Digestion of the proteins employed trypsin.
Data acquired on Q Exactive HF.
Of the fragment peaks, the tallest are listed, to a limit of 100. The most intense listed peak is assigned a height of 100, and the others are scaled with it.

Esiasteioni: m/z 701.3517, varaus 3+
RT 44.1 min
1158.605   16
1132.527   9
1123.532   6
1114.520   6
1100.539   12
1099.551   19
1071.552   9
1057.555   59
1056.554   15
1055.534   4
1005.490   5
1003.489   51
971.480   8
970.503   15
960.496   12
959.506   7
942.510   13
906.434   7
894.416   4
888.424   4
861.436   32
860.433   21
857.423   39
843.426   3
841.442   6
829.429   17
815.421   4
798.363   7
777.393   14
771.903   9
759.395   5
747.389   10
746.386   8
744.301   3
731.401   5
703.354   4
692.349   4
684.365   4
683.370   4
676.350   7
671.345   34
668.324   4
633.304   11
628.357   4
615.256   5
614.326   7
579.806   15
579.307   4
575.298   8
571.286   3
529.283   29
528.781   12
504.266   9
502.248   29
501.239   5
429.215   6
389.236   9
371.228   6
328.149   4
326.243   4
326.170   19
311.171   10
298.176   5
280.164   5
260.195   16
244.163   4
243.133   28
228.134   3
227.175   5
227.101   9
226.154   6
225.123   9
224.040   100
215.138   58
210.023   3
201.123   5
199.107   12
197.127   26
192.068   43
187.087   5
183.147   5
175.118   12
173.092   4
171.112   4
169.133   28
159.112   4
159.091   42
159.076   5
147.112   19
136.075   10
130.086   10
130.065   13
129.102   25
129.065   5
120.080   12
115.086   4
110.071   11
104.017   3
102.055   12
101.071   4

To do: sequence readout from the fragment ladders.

The precursor ion at m/z 701.3517 carries charge 3+, so its neutral mass is 2101.033 Da.

y ladder (C-terminus first), start = water + proton (19.018):
y1 147.112: +128.094 = K
y2 260.195: +113.083 = L/I
y3 389.236: +129.041 = E
y4 504.266: +115.030 = D
y5 575.298: +71.032 = A
y6 676.350: +101.052 = T
y7 777.393: +101.043 = T
y8 906.434: +129.041 = E
y9 1003.489: +97.055 = P
y10 1132.527: +129.038 = E
From the last y ion up to MH+: 969.51 = a stretch that the mass alone does not identify

b ions in order from the N-terminus, measured from a proton (1.007):
b(n) 501.239: +500.232 = a stretch that the mass alone does not identify
b(n) 614.326: +113.087 = L/I
b(n) 671.345: +57.019 = G
b(n) 857.423: +186.078 = W
b(n) 970.503: +113.080 = L/I
b(n) 1099.551: +129.048 = E

What the steps support is {500.232}LGWLEPETTADELK; they leave the rest open. L stands for leucine or isoleucine, which have the same mass.

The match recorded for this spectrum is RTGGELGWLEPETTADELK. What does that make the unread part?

RTGGE accounts for the 500.232 gap (calc. 500.234).
The whole peptide comes to 2101.033 Da, against 2101.033 measured.

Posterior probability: 99%
Ion assignments: 102.055 Imm-E, 129.102 y1-H2O, 130.086 y1-NH3, 147.112 y1, 159.091 Imm-W, 260.195 y2, 328.149 internal PET, 371.228 y3-H2O, 389.236 y3, 429.215 b8²⁺, 501.239 b5, 502.248 y9²⁺, 504.266 y4, 575.298 y5, 614.326 b6, 615.256 internal PETTAD, 671.345 b7, 676.350 y6, 759.395 y7-H2O, 777.393 y7, 829.429 a8, 857.423 b8, 888.424 y8-H2O, 906.434 y8, 942.510 a9, 970.503 b9, 1003.489 y9, 1071.552 a10, 1099.551 b10, 1114.520 y10-H2O, 1132.527 y10